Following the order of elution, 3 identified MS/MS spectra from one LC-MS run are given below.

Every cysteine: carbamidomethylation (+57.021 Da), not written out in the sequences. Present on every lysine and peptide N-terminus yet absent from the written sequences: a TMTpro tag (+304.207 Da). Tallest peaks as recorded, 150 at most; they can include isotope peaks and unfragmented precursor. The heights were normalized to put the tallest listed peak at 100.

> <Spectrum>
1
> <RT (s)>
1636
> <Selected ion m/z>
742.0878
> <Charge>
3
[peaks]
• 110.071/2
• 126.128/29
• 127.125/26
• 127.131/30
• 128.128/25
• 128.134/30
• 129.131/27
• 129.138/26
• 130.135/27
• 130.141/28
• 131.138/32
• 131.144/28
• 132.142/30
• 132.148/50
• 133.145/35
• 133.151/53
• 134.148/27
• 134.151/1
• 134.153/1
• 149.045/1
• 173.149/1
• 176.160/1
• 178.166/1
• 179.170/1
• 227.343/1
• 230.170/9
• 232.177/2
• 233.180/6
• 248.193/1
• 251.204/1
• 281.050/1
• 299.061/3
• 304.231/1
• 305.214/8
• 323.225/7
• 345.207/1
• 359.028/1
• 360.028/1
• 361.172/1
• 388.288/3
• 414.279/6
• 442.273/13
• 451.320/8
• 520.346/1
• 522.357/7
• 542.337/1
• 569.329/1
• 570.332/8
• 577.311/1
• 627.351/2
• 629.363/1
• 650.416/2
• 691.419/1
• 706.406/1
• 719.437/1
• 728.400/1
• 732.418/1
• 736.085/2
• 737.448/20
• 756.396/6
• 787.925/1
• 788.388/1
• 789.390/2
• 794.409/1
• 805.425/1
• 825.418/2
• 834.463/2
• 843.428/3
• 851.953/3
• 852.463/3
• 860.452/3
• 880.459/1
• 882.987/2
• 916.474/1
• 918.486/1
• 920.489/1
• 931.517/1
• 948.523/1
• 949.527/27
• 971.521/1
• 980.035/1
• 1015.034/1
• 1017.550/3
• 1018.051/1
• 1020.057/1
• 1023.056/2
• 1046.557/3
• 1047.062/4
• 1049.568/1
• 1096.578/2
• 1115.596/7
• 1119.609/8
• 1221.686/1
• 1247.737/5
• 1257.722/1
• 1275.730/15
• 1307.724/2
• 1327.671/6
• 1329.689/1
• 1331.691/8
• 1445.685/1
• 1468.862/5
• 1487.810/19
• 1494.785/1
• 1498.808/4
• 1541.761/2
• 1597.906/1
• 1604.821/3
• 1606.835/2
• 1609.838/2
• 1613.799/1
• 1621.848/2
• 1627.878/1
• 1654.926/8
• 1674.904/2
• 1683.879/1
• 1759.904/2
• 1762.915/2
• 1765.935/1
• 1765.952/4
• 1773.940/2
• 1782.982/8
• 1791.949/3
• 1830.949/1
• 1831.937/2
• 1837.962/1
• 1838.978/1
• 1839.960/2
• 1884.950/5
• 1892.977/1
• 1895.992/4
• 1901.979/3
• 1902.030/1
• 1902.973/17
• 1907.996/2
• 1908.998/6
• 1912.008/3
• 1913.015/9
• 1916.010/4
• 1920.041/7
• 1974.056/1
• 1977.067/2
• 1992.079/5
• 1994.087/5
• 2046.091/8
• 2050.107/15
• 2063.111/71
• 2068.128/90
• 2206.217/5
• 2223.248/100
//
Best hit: HQGESKPDSQAK
Assignment confidence: 0.99
Species: Rattus norvegicus
Neutral mass: 2223.242 Da
Annotated peaks: 110.071 Imm-H, 126.128 reporter ion, 127.125 reporter ion, 127.131 reporter ion, 128.128 reporter ion, 128.134 reporter ion, 129.131 reporter ion, 129.138 reporter ion, 130.135 reporter ion, 130.141 reporter ion, 131.138 reporter ion, 131.144 reporter ion, 132.142 reporter ion, 132.148 reporter ion, 133.145 reporter ion, 133.151 reporter ion, 134.148 reporter ion, 134.151 reporter ion, 134.153 reporter ion, 305.214 whole tag, 414.279 a1+, 442.273 b1+, 451.320 y1+, 522.357 y2+, 542.337 a2+, 570.332 b2+, 627.351 b3+, 629.363 b6-H2O++, 650.416 y3+, 691.419 y7++, 706.406 int(GESK), 719.437 y4-H2O+, 728.400 a4+, 732.418 int(SKPD), 736.085 prec-H2O+++, 737.448 y4+, 756.396 b4+, 787.925 b9++, 825.418 b5-H2O+, 834.463 y5-H2O+, 843.428 b5+, 851.953 b10++, 852.463 b10++ isotope, 882.987 y11-H2O++, 931.517 y6-H2O+, 949.527 y6+, 1247.737 a6+, 1257.722 b6-H2O+, 1275.730 b6+, 1468.862 y8+, 1487.810 b8+, 1597.906 y9+, 1654.926 y10+, 1765.952 y11-NH3+, 1773.940 b11+, 1782.982 y11+

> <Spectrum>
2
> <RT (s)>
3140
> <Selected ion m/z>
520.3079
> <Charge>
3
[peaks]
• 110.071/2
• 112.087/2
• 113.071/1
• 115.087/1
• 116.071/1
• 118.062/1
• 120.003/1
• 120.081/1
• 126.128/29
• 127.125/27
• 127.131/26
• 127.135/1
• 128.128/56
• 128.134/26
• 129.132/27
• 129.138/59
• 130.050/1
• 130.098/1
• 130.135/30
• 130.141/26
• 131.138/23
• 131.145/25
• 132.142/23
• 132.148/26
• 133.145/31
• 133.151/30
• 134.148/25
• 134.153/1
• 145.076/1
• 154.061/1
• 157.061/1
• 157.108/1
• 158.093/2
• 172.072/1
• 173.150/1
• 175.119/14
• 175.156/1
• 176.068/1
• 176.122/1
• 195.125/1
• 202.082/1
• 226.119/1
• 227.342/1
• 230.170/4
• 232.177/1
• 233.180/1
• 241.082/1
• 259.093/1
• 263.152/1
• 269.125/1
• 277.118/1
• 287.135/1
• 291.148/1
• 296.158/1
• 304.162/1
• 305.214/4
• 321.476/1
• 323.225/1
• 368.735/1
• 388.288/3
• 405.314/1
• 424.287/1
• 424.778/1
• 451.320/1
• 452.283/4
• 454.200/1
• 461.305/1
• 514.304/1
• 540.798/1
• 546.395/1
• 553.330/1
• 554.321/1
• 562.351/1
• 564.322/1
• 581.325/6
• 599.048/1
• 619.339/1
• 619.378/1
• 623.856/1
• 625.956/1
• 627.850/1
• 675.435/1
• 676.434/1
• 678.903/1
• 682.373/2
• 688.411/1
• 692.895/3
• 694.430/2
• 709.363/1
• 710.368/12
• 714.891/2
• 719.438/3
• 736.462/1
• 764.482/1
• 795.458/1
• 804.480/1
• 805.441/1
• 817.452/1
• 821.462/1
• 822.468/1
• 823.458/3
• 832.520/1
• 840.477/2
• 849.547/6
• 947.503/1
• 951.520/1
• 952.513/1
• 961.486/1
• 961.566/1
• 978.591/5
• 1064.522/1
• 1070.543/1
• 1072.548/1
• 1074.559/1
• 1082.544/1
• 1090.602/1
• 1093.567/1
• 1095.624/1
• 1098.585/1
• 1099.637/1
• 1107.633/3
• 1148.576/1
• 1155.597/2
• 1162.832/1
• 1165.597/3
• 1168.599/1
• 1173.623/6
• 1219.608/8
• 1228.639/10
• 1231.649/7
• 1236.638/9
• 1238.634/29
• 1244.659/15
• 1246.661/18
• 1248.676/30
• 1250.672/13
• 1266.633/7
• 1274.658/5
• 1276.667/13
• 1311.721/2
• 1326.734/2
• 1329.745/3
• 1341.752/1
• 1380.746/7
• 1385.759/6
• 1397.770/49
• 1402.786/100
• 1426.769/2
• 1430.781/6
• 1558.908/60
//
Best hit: FEEIKER
Assignment confidence: 0.90
Species: Rattus norvegicus
Neutral mass: 1557.902 Da
Annotated peaks: 112.087 Imm-R-NH3, 120.081 Imm-F, 126.128 reporter ion, 127.125 reporter ion, 127.131 reporter ion, 127.135 reporter ion, 128.128 reporter ion, 128.134 reporter ion, 129.132 reporter ion, 129.138 reporter ion, 130.135 reporter ion, 130.141 reporter ion, 131.138 reporter ion, 131.145 reporter ion, 132.142 reporter ion, 132.148 reporter ion, 133.145 reporter ion, 133.151 reporter ion, 134.148 reporter ion, 134.153 reporter ion, 157.108 y1-H2O+, 158.093 y1-NH3+, 175.119 y1+, 176.122 y1+ isotope, 287.135 y2-NH3+, 304.162 y2+, 305.214 whole tag, 368.735 y3++, 424.287 a1+, 452.283 b1+, 514.304 prec-H2O+++, 553.330 a2+, 554.321 y6++, 581.325 b2+, 619.378 b5-H2O++, 682.373 a3+, 692.895 b6++, 710.368 b3+, 719.438 y3-NH3+, 736.462 y3+, 795.458 a4+, 805.441 b4-H2O+, 823.458 b4+, 832.520 y4-NH3+, 849.547 y4+, 961.566 y5-NH3+, 978.591 y5+, 1090.602 y6-NH3+, 1107.633 y6+, 1558.908 prec+

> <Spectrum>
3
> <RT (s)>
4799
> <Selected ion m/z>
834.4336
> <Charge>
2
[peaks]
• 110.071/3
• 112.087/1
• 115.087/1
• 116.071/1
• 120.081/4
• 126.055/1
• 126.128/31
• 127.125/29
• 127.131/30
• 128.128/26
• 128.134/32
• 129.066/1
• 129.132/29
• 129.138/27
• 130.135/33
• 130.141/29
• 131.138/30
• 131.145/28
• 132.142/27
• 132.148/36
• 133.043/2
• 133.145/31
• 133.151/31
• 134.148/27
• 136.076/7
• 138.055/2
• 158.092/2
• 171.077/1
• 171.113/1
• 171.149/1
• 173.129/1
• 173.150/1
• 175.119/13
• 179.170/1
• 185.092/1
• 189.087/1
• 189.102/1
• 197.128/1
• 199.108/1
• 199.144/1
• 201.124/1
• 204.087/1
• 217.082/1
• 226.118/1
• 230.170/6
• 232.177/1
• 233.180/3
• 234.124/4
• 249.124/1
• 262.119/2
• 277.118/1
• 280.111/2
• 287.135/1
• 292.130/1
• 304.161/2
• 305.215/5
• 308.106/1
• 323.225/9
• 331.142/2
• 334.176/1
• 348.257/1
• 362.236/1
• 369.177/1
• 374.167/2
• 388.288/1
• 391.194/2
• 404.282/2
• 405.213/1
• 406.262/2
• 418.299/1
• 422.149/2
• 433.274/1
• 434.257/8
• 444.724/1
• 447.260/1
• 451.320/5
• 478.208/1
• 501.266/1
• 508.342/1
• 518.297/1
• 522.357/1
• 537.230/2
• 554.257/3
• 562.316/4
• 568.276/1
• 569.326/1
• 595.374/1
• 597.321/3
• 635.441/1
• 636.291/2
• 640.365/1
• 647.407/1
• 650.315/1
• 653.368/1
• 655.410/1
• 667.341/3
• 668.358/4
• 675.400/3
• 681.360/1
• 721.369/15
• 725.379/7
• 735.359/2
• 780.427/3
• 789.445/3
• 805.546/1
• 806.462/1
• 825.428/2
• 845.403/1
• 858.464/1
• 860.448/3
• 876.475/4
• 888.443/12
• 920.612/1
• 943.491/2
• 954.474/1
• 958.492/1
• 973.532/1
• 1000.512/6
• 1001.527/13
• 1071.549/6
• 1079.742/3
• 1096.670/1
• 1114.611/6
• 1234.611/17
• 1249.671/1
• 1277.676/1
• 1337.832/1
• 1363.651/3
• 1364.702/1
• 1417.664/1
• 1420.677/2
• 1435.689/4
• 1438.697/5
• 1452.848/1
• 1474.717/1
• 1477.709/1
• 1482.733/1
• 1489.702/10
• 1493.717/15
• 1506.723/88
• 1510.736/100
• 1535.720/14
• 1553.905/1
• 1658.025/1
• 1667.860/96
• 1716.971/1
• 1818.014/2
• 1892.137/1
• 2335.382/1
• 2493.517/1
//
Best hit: EYAGYLLYSER
Assignment confidence: 0.99
Species: Rattus norvegicus
Neutral mass: 1666.853 Da
Annotated peaks: 112.087 Imm-R-NH3, 126.128 reporter ion, 127.125 reporter ion, 127.131 reporter ion, 128.128 reporter ion, 128.134 reporter ion, 129.132 reporter ion, 129.138 reporter ion, 130.135 reporter ion, 130.141 reporter ion, 131.138 reporter ion, 131.145 reporter ion, 132.142 reporter ion, 132.148 reporter ion, 133.145 reporter ion, 133.151 reporter ion, 134.148 reporter ion, 136.076 Imm-Y, 158.092 y1-NH3+, 175.119 y1+, 287.135 y2-NH3+, 292.130 int(YAG), 304.161 y2+, 305.215 whole tag, 334.176 y5++, 374.167 y3-NH3+, 391.194 y3+, 405.213 int(AGYL), 406.262 a1+, 434.257 b1+, 447.260 int(GYLL), 537.230 y4-NH3+, 554.257 y4+, 569.326 a2+, 597.321 b2+, 640.365 a3+, 650.315 y5-NH3+, 667.341 y5+, 668.358 b3+, 725.379 b4+, 780.427 y6+, 825.428 prec-H2O++, 860.448 a5+, 888.443 b5+, 943.491 y7+, 973.532 a6+, 1000.512 y8+, 1001.527 b6+, 1071.549 y9+, 1114.611 b7+, 1234.611 y10+, 1249.671 a8+, 1277.676 b8+, 1364.702 b9+, 1667.860 prec+

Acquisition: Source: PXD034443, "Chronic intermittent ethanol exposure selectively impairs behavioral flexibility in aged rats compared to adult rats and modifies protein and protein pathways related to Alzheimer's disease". The sample material stems from Rattus norvegicus. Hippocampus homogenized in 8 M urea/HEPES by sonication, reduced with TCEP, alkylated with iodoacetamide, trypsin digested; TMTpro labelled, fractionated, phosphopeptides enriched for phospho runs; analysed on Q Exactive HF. Sample details: material: hippocampus; time: young adult (8 weeks old at start); tmt mix: ethanol gavage and water gavage rats; fraction: 1. Digestion: trypsin. Mass spectrometer used: Q Exactive HF.